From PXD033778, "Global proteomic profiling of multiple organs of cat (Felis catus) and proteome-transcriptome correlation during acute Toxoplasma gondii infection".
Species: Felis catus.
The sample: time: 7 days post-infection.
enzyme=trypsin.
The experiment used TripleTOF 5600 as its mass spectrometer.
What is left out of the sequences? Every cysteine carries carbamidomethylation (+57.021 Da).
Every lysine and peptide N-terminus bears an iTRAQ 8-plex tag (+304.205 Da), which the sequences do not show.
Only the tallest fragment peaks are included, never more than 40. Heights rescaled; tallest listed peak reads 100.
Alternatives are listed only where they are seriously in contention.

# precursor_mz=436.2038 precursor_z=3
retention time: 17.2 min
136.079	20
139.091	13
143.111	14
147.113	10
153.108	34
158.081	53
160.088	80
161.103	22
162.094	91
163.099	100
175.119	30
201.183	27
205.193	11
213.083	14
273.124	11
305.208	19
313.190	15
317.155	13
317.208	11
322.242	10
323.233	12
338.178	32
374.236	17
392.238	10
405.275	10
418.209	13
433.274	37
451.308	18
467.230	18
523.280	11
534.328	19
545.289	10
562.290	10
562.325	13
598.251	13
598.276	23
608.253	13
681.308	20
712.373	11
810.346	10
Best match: QEM(ox)MEYR (90%); QEMM(ox)EYR (5%)
Formula: C47[13C]7H87N14[15N]O18S2
Precursor error: -8.0 ppm
Share of listed intensity explained: 25%
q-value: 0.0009
Protein match: Desmin (DES, A0ABI7XZW9)
Observed mass: 1305.590 Da
Stretches of unproven order: none
Matched peaks (best match):
b1+ 433.274
y2+ 338.178
y1+ 175.119
y4+ 598.276
y5-CH4SO+ 681.308
Y immonium 136.079
a2+ 534.328
y3+ 467.230
b2+ 562.325
b2-NH3+ 545.289
a1+ 405.275